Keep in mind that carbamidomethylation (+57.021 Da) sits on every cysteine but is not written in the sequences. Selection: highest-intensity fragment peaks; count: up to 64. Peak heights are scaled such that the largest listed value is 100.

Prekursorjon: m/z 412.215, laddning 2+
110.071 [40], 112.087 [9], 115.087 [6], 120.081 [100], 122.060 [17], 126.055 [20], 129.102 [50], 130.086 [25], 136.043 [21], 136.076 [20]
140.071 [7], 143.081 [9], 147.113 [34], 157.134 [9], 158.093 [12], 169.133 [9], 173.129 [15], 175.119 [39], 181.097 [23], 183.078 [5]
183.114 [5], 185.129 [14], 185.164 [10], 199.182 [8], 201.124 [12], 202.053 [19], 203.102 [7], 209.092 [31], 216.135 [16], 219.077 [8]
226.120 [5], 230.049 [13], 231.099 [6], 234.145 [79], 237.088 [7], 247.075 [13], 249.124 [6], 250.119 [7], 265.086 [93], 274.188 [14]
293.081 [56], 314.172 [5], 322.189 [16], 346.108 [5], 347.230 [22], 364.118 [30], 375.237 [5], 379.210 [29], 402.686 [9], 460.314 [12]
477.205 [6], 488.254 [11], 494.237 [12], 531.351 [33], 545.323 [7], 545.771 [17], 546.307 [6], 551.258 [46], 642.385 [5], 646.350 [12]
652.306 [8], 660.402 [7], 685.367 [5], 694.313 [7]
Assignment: M[Dioxidation]EALISK
Confidence: 90%
Mods: dioxidation on M1
Molecular formula: C34H62N8O13S
Theoretical neutral mass: 822.4157 Da
Cleavages seen: 5 of 6
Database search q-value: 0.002
Protein: Laminin subunit gamma-2 (LAMC2, Q13753)
Residues the ladder does not order: M1-E2
Ion assignments:
129.102 → y1-H2O
130.086 → y1-NH3
136.043 → a1
147.113 → y1
216.135 → y2-H2O
234.145 → y2
265.086 → a2
293.081 → b2
314.172 → internal EAL
322.189 → y6-NH3 2+
346.108 → b3-H2O
347.230 → y3
364.118 → b3
460.314 → y4
477.205 → b4
531.351 → y5
642.385 → y6-H2O

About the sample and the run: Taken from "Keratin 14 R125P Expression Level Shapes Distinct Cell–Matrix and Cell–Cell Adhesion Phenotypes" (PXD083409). Sample species: Homo sapiens. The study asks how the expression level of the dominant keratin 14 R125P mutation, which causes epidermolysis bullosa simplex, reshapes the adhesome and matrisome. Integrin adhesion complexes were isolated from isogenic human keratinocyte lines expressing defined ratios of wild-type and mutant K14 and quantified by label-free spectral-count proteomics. The sample: material: integrin adhesion complexes from keratinocytes; time: 72 h culture; extract: DTBP-crosslinked integrin adhesion complex isolation, in-gel trypsin digestion. Protease: trypsin. Recorded on Q Exactive HF.